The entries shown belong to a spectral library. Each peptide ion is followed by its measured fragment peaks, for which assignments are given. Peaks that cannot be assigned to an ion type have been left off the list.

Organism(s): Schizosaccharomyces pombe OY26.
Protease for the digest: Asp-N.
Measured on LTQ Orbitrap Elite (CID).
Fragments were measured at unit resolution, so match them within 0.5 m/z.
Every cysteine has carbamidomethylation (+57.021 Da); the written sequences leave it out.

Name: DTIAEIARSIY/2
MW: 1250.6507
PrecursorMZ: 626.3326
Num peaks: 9
530.3 18 b_5
535.8 100 b_10++
538.3 28 y_4
643.3 22 b_6
722.4 18 y_6
870.5 49 b_8
939.6 99 b_9-H2O
957.5 82 b_9
1070.6 85 b_10
Confidence in the match: very high

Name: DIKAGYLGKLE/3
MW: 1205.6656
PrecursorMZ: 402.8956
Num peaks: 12
201.1 19 a_2
229.1 8 b_2
280.2 24 y_5++
357.2 4 b_3
446.3 100 y_4
447.3 15 y_4 isotope
485.3 3 b_5
489.9 81 y_9++
559.4 13 y_5
560.4 3 y_5 isotope
648.4 47 b_6
649.4 10 b_6 isotope
Confidence in the match: very high

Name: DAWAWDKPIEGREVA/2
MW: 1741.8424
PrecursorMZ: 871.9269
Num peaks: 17
373.1 39 b_3
444.2 43 b_4
531.3 55 y_5
532.3 14 y_5 isotope
630.3 15 b_5
660.3 26 y_6
685.9 28 y_12++
779.2 52 y_13++
814.8 56 y_14++
827.6 31 b_14++
952.5 22 b_8-H2O
998.5 100 y_9
999.6 64 y_9 isotope
1113.5 63 y_10
1114.5 32 y_10 isotope
1299.7 36 y_11
1300.7 18 y_11 isotope
Confidence in the match: very high

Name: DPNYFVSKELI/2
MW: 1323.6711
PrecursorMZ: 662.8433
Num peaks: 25
245.1 6 y_2
327.2 7 b_3
462.2 13 a_4
490.2 19 b_4
502.3 10 y_4
540.9 35 b_9++
571.4 9 y_5-H2O
589.3 29 y_5
590.3 6 y_5 isotope
597.5 100 b_10++
637.3 13 b_5
688.4 21 y_6
689.6 6 y_6 isotope
736.3 30 b_6
737.4 11 b_6 isotope
823.4 10 b_7
824.6 6 b_7 isotope
835.5 49 y_7
836.5 16 y_7 isotope
951.4 9 b_8
998.5 8 y_8
1080.5 32 b_9
1081.5 17 b_9 isotope
1193.6 17 b_10
1194.8 11 b_10 isotope
Confidence in the match: very high

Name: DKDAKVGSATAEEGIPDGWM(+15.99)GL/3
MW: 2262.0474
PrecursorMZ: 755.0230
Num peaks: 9
558.3 14 b_5
680.6 23 b_14++
714.4 26 b_7
728.1 69 b_15-H2O++
791.4 99 y_7
792.4 56 y_7 isotope
871.5 12 b_18++
964.4 22 b_19++
1038.4 100 b_20++
Confidence in the match: very high